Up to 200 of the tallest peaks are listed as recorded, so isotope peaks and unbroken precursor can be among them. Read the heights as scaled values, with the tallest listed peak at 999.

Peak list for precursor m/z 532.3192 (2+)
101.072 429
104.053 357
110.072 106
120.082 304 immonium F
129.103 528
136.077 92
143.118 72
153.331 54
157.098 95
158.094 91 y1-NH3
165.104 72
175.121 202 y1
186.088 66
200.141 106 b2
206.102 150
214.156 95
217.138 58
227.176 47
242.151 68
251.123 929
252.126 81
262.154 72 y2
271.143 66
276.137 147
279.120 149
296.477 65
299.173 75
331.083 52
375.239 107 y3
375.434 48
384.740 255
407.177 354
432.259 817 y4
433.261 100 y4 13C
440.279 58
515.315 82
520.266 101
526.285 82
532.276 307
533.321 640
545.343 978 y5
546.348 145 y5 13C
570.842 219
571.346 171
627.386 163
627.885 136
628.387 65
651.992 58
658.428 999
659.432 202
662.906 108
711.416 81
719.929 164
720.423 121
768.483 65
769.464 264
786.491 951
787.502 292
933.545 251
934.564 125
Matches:
* KAAFTLGISR - 99%
Monoisotopic mass: 1062.6186 Da | Precursor error: +4.9 ppm | Bonds covered: 6 of 9 | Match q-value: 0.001 | Protein: Arginine utilization regulatory protein RocR (DEACI_0843, A0A8S0WWD0) | Organism: Acididesulfobacillus acetoxydans | Measured neutral mass: 1062.624 Da | Termini: one end was not made by the enzyme

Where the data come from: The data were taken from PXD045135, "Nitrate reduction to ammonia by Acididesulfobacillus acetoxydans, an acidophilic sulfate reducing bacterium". The sample under study is from Acididesulfobacillus acetoxydans. Conditions of this sample: strain: DSM 29876; material: cells; medium: anoxic basal medium with glycerol and yeast extract; time: mid-exponential phase; treatment: nitrate as electron acceptor (20 mM nitrate). Digestion: trypsin. The spectra come from Orbitrap Exploris 480, and fragmentation was by HCD.